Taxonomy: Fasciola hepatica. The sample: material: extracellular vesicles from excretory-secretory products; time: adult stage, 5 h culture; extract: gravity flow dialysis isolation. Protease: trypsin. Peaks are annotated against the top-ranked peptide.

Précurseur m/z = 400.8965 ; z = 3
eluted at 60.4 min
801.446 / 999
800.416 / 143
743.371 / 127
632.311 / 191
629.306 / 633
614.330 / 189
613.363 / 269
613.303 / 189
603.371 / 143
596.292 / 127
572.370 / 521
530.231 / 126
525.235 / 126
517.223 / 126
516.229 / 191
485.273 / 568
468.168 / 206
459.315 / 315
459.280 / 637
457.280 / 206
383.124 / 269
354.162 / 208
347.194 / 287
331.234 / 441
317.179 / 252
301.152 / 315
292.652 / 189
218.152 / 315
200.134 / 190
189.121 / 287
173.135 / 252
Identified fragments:
218.152  y(2) +AK
331.234  y(3) +I
572.370  y(6) +LGA
516.229  b(4)
629.306  b(5) +L
Match: SQHYLLGAIAK - 0.90
Modifications: none; Chemical formula: C55H89N15O15; Theoretical neutral mass: 1199.6663 Da; Intensity explained: 23%; Bond coverage: 4 of 10; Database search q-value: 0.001; Organism: Fasciola hepatica; Measured neutral mass: 1199.668 Da; Residues the ladder does not order: S1-Y4, L6-A8, A10-K11